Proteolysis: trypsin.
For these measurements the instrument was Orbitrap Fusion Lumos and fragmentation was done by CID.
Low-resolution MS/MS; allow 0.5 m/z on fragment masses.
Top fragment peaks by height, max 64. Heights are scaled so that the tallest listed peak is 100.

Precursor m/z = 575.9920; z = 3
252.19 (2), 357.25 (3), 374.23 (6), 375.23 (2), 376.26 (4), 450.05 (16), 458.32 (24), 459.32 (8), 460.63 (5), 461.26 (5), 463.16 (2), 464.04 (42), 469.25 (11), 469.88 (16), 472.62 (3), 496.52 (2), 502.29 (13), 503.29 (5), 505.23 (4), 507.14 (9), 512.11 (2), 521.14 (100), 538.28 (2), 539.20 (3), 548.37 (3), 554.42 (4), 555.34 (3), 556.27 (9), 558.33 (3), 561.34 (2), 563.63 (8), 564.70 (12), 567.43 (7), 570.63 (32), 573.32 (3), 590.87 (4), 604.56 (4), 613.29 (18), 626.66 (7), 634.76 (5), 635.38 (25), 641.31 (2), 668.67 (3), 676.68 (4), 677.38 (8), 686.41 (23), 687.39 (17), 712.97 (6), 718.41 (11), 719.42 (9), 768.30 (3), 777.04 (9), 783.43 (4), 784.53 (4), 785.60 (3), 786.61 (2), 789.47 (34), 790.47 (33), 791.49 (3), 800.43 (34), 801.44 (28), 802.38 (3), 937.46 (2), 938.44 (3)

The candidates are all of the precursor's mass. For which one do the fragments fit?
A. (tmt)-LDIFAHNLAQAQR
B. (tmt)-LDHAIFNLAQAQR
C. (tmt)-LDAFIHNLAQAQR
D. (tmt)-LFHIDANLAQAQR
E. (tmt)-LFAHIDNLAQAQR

Select A ((tmt)-LDIFAHNLAQAQR).

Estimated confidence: secure, 99%
Peak annotations:
y3: 374.23
b2: 458.32
b2+i: 459.32
b6²⁺: 464.04
y8²⁺: 469.25
y4: 502.29
y4+i: 503.29
b7²⁺: 521.14
y5-NH3: 556.27
y5: 573.32
b9²⁺: 613.29
y6: 686.41
b4: 718.41
y7-NH3: 783.43
b5: 789.47
y7: 800.43
y8: 937.46